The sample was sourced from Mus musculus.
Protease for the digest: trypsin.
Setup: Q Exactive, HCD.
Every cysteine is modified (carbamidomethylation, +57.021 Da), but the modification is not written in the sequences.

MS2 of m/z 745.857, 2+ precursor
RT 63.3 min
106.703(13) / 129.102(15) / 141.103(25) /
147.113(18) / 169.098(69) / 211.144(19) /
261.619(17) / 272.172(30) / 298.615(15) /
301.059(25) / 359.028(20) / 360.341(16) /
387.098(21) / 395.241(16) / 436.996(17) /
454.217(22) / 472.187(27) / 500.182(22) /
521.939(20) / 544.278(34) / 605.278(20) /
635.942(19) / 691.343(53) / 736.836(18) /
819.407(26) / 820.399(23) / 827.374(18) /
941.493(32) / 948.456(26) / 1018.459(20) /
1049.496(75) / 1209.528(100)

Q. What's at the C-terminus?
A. It is arginine (R).

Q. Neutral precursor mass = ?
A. Using (m/z − 1.00728) × 2, the mass is 1489.699 Da.

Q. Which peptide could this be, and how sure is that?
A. APLCTEQFGSGAPR
Confidence in the match: 99%

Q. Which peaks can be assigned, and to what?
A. y2 at 272.172, y6 at 544.278, y7 at 691.343, y8 at 819.407, y9 at 948.456, y10 at 1049.496, y11 at 1209.528, y11^2 at 605.278, b2 at 169.098, a2 at 141.103, int PL at 211.144

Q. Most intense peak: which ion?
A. The signal at m/z 1209.528 is annotated y11: the last 11 residues (CTEQFGSGAPR), charge 1+.

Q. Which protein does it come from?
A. RUS family member 1 (Rusf1, Q91W34), residues 9 to 22.

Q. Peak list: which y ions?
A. y2, y6, y7, y8, y9, y10 and y11.

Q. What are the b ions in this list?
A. b2.